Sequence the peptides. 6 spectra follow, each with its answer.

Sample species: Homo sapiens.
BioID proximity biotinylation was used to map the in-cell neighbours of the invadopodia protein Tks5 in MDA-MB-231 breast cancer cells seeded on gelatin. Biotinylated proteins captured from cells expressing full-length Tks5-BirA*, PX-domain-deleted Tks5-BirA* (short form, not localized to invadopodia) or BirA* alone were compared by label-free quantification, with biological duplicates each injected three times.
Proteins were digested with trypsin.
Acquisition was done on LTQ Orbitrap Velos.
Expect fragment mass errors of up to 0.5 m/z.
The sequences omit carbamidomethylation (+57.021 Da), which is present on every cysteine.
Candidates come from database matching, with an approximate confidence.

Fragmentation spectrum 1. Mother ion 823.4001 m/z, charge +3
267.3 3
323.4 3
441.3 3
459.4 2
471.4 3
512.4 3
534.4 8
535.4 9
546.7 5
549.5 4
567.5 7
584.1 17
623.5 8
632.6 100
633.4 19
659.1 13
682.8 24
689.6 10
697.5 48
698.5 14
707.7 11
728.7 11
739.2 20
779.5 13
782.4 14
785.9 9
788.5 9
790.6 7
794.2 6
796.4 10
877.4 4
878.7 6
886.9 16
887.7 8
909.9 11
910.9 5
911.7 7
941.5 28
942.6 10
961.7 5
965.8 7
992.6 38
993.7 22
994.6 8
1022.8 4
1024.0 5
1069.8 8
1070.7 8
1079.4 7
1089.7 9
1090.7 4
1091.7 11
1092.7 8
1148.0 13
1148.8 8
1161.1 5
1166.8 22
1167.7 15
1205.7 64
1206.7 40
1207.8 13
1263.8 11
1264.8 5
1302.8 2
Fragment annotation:
  534.4 y5
  697.5 y6 +Y
  941.5 y8 +ED
  471.4 y8 2+
  1069.8 y9 +K
  535.4 y9 2+
  1166.8 y10 +P
  584.1 y10 2+
  1263.8 y11 +P
  632.6 y11 2+
  689.6 y12 2+ +N
  739.2 y13 2+ +V
  796.4 y14 2+ +D
  1161.1 y20 2+
  992.6 b8
  1091.7 b9 +V
  1205.7 b10 +N
  1302.8 b11 +P
  886.9 b15 2+
  1148.0 b20 2+
  459.4 y4-H2O
  267.3 a2
  698.5 y6 13C
  942.6 y8 13C
  993.7 b8 13C
  1092.7 b9 13C
  1167.7 y10 13C
  1206.7 b10 13C
  1264.8 y11 13C
Peptide call: FFEARPEDVNPPKEDYGSSKR
Confidence: 0.99
Elemental formula: C109H162N30O36
Mass error: +0.7 ppm
Intensity explained: 66%
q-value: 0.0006
Species: Homo sapiens
Order not fixed by the main ion series: F2-E7, E14-D15, G17-K20

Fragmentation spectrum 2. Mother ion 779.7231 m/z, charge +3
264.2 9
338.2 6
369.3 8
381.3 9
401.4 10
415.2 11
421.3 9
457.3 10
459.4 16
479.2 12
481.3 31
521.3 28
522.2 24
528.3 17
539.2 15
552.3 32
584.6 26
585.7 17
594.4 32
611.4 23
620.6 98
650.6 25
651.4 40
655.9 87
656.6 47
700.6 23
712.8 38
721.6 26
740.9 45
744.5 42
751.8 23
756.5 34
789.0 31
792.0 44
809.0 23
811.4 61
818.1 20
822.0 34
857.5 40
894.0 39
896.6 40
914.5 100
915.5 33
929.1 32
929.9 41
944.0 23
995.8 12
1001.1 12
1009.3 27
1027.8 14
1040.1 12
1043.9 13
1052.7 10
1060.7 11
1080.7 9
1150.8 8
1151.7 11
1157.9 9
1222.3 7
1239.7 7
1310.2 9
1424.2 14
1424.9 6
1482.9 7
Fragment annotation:
  481.3 y4
  552.3 y5 +A
  756.5 y7 +GF
  857.5 y8 +T
  914.5 y9 +G
  1239.7 b12
  620.6 b12 2+
  655.9 b13 2+ +A
  712.8 b14 2+ +L
  740.9 b15 2+ +G
  929.1 b19 2+
  1009.3 b20 2+ +C
  1052.7 b21 2+ +S
  415.2 b4-H2O
  1150.8 b11-H2O
  611.4 b12-H2O 2+
  1043.9 b21-H2O 2+
  1151.7 b11-NH3 or y12-H2O
  915.5 y9 13C
Peptide call: CNSAPAVLEILAALGTGFACSSK
Confidence: 0.90
Elemental formula: C100H165N27O33S2
Mass error: -1.3 ppm
Intensity explained: 42%
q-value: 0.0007
Species: Homo sapiens
Order not fixed by the main ion series: C1-A12, G17-F18, S22-K23

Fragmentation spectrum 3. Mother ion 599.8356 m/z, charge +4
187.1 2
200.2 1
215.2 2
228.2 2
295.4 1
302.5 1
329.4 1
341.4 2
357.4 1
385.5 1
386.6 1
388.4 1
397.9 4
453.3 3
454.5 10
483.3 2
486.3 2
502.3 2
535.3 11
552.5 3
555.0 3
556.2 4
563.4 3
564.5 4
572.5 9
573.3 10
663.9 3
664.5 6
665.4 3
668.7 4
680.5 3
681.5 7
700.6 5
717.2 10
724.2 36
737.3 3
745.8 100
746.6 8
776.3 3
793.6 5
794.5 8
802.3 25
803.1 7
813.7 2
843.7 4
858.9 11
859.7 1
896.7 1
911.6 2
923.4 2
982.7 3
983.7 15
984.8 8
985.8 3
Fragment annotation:
  717.2 y12 2+
  745.8 y13 2+ +G
  802.3 y14 2+ +I
  858.9 y15 2+ +I
  724.2 y20 3+
  453.3 b5
  794.5 b8 +VEI
  454.5 b9 2+ +I
  535.3 b6-NH3 or y14 3+
Peptide call: NLAGPVEIIGNIM(ox)EISNLLNKK
Confidence: 0.90
Elemental formula: C105H182N28O33S
Mass error: -0.5 ppm
Intensity explained: 57%
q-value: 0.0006
Species: Homo sapiens
Order not fixed by the main ion series: N1-L2, A3-P5, V6-E7, N11-K22

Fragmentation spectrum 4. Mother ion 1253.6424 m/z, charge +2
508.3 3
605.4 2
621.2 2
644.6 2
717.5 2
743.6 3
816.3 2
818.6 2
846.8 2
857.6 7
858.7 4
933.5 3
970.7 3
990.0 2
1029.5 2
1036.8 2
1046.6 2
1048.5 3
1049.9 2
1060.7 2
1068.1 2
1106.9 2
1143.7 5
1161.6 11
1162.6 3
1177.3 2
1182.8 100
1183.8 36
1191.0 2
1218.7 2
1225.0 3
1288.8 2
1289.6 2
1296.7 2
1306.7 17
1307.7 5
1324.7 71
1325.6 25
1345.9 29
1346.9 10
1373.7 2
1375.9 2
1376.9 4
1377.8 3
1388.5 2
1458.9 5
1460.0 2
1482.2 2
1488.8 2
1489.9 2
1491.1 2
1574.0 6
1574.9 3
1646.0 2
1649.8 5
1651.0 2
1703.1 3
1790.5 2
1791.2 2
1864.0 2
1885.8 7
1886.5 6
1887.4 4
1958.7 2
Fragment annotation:
  644.6 y6
  743.6 y7 +V
  857.6 y8 +N
  970.7 y9 +I
  1182.8 y11 +PD
  1345.9 y12 +Y
  1458.9 y13 +L
  1574.0 y14 +D
  1703.1 y15 +E
  933.5 b9
  1048.5 b10 +D
  1161.6 b11 +L
  1324.7 b12 +Y
  1649.8 b15 +PDI
  1306.7 b12-H2O
  858.7 y8 13C
  1162.6 b11 13C
  1183.8 y11 13C
  1307.7 b12-H2O 13C
  1325.6 b12 13C
  1346.9 y12 13C
  1460.0 y13 13C
  1574.9 y14 13C
Peptide call: DSAAVCLSEDLYPDINVITGILK
Confidence: 0.90
Elemental formula: C110H180N26O38S
Mass error: +1.2 ppm
Intensity explained: 78%
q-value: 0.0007
Species: Homo sapiens
Order not fixed by the main ion series: D1-S8, P13-D14, I18-K23

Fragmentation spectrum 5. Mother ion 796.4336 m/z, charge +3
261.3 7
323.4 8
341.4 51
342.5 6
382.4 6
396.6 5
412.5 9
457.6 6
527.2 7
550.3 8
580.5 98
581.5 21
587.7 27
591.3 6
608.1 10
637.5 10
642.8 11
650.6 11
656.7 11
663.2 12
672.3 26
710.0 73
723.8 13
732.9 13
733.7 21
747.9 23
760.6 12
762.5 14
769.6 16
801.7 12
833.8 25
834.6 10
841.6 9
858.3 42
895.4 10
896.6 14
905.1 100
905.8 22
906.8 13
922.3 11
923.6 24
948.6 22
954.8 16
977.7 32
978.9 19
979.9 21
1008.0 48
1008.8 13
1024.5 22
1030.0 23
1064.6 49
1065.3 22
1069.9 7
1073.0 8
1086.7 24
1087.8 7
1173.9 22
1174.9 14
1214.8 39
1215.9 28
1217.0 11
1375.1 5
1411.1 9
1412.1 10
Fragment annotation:
  341.4 y3 +PPK
  412.5 y4 +A
  580.5 y6 +PA
  977.7 y10
  1173.9 y12 +PV
  587.7 y12 2+
  732.9 y14 2+ +YQ
  858.3 y16 2+ +HI
  922.3 y17 2+ +Q
  1008.0 y19 2+ +GN
  672.3 y19 3+
  1064.6 y20 2+ +I
  710.0 y20 3+
  261.3 b2 +FL
  923.6 b8
  1086.7 b9 +Y
  1214.8 b10 +Q
  608.1 b10 2+
  656.7 b11 2+ +P
  1024.5 b19 2+
  1073.0 b20 2+ +P
  323.4 y3-H2O
  581.5 y6 13C
  978.9 y10 13C
  1087.8 b9 13C
  1174.9 y12 13C
  1215.9 b10 13C
Peptide call: FLIGNQHIYQPVGKPDPAAPPK
Confidence: 0.99
Elemental formula: C112H171N29O29
Mass error: -0.3 ppm
Intensity explained: 57%
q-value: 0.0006
Species: Homo sapiens
Order not fixed by the main ion series: F1-L2, G4-N5, H7-I8, G13-D16, P17-A18, P21-K22

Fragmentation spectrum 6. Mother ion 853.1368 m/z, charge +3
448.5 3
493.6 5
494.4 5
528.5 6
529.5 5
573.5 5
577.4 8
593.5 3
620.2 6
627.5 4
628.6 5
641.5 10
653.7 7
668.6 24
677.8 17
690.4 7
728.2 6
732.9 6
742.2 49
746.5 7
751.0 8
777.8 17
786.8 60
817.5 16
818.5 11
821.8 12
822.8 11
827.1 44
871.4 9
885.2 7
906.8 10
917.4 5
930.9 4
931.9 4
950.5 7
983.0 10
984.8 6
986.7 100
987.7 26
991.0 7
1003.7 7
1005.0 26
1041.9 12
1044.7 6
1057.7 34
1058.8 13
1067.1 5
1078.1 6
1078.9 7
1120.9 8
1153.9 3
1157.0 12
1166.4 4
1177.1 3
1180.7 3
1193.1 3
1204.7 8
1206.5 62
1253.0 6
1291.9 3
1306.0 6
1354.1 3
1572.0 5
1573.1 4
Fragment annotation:
  1044.7 y19 2+
  1206.5 b23 2+
  742.2 b16-H2O 2+ or y13-H2O 2+
  1057.7 y8 or b11
Peptide call: LGIADGMLQTGVTVGSKALKHFWK
Confidence: 0.90
Elemental formula: C117H189N31O31S
Mass error: -0.0 ppm
Intensity explained: 19%
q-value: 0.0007
Species: Homo sapiens
Order not fixed by the main ion series: L1-D5, G6-W23